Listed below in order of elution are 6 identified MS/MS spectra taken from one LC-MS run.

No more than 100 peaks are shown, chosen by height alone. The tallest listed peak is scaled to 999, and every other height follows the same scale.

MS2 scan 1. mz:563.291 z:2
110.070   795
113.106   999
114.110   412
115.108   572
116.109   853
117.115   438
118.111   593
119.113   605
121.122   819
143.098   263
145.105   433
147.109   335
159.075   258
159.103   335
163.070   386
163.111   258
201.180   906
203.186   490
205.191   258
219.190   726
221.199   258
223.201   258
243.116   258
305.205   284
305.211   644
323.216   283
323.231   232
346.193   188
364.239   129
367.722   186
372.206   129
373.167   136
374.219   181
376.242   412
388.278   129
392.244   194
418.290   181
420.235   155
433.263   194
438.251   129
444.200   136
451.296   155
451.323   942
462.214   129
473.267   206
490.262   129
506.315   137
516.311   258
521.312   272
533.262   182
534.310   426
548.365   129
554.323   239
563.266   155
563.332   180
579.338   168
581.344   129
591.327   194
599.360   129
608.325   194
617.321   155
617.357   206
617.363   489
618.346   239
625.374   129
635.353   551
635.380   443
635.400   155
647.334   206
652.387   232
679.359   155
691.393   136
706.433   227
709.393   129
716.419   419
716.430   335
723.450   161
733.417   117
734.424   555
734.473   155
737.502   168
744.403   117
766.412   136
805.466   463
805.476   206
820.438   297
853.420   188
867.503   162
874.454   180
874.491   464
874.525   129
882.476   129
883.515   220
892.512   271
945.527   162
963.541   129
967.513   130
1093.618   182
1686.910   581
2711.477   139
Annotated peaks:
  163.070 y2 +SG
  376.242 b1 +[iTRAQ8plex]-A
  433.263 b2 +G
  534.310 b3 +T
  635.353 b4 +T
  734.424 b5 +V
  805.476 b6 +A
  892.512 b7 +S
  963.541 b8 +A
  516.311 b3-H2O
  617.357 b4-H2O
  716.430 b5-H2O
  874.491 b7-H2O
  945.527 b8-H2O
  506.315 a3
  706.433 a5
  305.211 cleaved tag
  113.106 reporter
  114.110 reporter
  115.108 reporter
  116.109 reporter
  117.115 reporter
  118.111 reporter
  119.113 reporter
  121.122 reporter
Likeliest peptide: [iTRAQ8plex]-AGTTVASASG
Posterior probability: 99%
Could also be: none
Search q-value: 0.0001; Protein's organism: Arachis hypogaea

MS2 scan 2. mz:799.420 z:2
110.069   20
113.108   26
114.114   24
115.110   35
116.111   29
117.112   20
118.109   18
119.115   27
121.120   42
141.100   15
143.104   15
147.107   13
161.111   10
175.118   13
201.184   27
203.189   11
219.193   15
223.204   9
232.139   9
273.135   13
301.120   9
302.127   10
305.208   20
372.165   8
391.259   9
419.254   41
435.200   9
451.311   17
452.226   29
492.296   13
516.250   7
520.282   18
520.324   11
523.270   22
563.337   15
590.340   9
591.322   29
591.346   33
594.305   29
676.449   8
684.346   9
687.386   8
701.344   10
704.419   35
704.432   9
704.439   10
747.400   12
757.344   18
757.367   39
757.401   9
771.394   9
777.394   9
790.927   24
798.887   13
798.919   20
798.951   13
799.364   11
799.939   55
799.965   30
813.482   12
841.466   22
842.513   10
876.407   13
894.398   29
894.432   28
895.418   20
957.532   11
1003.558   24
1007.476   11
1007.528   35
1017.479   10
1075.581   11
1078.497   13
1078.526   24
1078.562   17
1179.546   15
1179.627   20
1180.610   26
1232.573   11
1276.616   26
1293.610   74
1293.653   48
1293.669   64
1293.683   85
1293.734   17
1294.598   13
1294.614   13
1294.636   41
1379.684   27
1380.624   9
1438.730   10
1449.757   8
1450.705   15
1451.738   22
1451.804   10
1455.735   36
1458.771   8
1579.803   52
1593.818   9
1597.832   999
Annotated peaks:
  175.118 y1 +R
  232.139 y2 +G
  452.226 y4 +GY
  523.270 y5 +A
  594.305 y6 +A
  757.367 y7 +Y
  894.432 y8 +H
  1078.526 y10 +AL
  419.254 b1 +[iTRAQ8plex]-N
  591.346 b3 +TA
  704.419 b4 +L
  1075.581 b7 +HYA
  435.200 y4-NH3
  687.386 b4-NH3
  391.259 a1
  563.337 a3
  1597.832 precursor
  110.069 H immonium
  113.108 reporter
  114.114 reporter
  115.110 reporter
  116.111 reporter
  117.112 reporter
  118.109 reporter
  119.115 reporter
  121.120 reporter
Likeliest peptide: [iTRAQ8plex]-NTALHYAAGYGR
Posterior probability: 90%
Could also be: none
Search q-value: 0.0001

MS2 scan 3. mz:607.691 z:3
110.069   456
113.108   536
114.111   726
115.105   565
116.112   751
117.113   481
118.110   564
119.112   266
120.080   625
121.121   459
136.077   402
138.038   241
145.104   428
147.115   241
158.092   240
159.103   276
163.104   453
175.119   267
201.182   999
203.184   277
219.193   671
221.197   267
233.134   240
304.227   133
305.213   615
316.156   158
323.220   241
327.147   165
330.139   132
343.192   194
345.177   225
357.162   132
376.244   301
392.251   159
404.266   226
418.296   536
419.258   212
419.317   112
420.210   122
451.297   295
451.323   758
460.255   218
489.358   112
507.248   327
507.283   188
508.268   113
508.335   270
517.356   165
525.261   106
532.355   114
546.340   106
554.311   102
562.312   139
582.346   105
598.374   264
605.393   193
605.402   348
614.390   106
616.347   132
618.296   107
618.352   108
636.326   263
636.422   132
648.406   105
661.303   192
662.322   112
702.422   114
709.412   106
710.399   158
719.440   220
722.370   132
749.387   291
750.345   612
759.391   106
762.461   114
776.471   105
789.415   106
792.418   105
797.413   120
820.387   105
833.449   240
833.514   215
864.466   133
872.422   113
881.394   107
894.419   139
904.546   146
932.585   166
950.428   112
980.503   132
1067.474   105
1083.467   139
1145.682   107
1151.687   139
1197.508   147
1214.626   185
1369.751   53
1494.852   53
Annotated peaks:
  451.323 y1 +K[iTRAQ8plex]
  508.335 y2 +G
  605.393 y3 +P
  719.440 y4 +N
  702.422 y12++
  418.296 b1 +[iTRAQ8plex]-I
  517.356 b2 +V
  776.471 b5 +TTG
  833.514 b6 +G
  932.585 b7 +V
  305.213 cleaved tag
  113.108 reporter
  114.111 reporter
  115.105 reporter
  116.112 reporter
  117.113 reporter
  118.110 reporter
  119.112 reporter
  121.121 reporter
Likeliest peptide: [iTRAQ8plex]-IVTTGGVIGNPGK[iTRAQ8plex]
Posterior probability: 90%
Could also be: none
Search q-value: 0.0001; Protein's organism: Arachis hypogaea

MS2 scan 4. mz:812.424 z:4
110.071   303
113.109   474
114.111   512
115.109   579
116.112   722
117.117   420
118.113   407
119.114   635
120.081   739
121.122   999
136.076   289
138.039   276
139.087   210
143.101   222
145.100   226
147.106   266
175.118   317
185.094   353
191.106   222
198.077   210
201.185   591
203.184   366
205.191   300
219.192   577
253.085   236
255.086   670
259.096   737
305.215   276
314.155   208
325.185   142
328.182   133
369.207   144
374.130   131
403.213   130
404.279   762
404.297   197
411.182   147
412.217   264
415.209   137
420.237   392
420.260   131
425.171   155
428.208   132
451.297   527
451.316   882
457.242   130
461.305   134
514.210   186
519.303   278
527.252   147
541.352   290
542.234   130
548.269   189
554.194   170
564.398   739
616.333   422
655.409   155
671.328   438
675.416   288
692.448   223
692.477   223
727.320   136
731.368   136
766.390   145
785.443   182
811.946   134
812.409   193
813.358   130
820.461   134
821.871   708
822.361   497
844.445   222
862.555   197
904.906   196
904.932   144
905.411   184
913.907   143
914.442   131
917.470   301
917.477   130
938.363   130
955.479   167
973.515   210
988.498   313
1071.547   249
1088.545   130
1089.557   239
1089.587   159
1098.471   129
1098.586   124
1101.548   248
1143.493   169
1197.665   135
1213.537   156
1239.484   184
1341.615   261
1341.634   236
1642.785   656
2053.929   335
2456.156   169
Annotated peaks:
  451.316 y1 +K[iTRAQ8plex]
  564.398 y2 +L
  692.448 y3 +Q
  862.555 y5 +AV
  404.279 b1 +[iTRAQ8plex]-V
  917.477 b5
  988.498 b6 +A
  1089.557 b7 +T
  1341.634 b9 +HD
  671.328 b9++
  1642.785 b11 +WD
  821.871 b11++
  913.907 b13++ +PS
  2053.929 b15 +IN
  2456.156 b19
  675.416 y3-NH3
  1071.547 b7-H2O
  904.906 b13-H2O++
  325.185 internal-INP
  412.217 internal-PSIN
  425.171 internal-DATH
  554.194 internal-HDWD
  110.071 H immonium
  113.109 reporter
  114.111 reporter
  115.109 reporter
  116.112 reporter
  117.117 reporter
  118.113 reporter
  119.114 reporter
  121.122 reporter
  905.411 b13-H2O++ M+1
Likeliest peptide: [iTRAQ8plex]-VHNFDATHDWDPSINPSFAVQLK[iTRAQ8plex]
Posterior probability: 99%
Could also be: none
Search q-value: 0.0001; Protein's organism: Arachis hypogaea

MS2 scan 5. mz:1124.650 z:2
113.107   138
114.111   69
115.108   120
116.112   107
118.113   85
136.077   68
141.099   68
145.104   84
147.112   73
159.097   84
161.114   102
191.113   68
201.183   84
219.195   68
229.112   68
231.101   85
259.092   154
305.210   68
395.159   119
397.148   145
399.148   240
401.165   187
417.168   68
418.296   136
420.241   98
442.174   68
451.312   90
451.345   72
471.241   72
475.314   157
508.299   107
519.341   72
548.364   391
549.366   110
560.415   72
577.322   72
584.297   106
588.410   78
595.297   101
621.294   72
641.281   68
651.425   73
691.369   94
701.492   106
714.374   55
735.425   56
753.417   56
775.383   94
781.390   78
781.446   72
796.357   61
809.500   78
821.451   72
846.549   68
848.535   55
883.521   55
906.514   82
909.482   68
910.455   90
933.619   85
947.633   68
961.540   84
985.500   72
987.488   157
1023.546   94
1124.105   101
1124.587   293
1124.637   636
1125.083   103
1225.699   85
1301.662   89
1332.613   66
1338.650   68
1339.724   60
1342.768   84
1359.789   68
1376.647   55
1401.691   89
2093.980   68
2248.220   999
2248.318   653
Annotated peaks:
  910.455 y8
  1023.546 y9 +L
  1301.662 y11 +YD
  418.296 b1 +[iTRAQ8plex]-L
  475.314 b2 +G
  588.410 b3 +L
  701.492 b4 +L
  947.633 b6 +FV
  1225.699 b8 +YD
  560.415 a3
  136.077 Y immonium
  305.210 cleaved tag
  113.107 reporter
  114.111 reporter
  115.108 reporter
  116.112 reporter
  118.113 reporter
Likeliest peptide: [iTRAQ8plex]-LGLLFVYDLETATAVYR
Posterior probability: 90%
Could also be: none
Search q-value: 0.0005

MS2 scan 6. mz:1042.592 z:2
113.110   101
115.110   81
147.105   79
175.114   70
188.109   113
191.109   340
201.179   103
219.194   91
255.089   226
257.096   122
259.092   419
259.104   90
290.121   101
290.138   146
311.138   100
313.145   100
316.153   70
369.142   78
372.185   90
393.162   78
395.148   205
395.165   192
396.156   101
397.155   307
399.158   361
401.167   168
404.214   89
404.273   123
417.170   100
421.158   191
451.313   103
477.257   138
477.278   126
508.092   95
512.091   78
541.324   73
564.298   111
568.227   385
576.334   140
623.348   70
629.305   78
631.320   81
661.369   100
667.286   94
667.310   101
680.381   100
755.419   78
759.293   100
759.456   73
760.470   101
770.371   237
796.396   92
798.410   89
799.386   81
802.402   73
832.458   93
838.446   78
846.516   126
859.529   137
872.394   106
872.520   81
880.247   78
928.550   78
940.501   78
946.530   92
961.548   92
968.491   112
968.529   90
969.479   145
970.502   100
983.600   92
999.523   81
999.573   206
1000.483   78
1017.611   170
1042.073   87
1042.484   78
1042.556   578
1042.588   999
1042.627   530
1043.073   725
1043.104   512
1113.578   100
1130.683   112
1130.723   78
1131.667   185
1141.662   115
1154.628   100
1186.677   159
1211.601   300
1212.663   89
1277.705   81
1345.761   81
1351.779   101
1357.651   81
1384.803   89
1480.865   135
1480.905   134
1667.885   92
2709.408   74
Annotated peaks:
  404.214 y4
  872.520 y8
  1141.662 y11 +GIV
  1345.761 y13 +GF
  477.257 b2 +[iTRAQ8plex]-GD
  576.334 b3 +V
  796.396 b5 +YG
  1000.483 b7 +FG
  1113.578 b8 +I
  1212.663 b9 +V
  316.153 y3-NH3
  113.110 reporter
  115.110 reporter
Likeliest peptide: [iTRAQ8plex]-GDVYGFGIVLLELATGR
Posterior probability: 90%
Could also be: none
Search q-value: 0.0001

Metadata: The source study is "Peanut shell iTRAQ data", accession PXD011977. Sample origin: Arachis hypogaea. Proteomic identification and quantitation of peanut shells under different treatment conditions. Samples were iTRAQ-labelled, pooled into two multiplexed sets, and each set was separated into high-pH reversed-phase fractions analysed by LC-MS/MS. The proteins were cleaved with trypsin. Instrument for these spectra: TripleTOF 5600.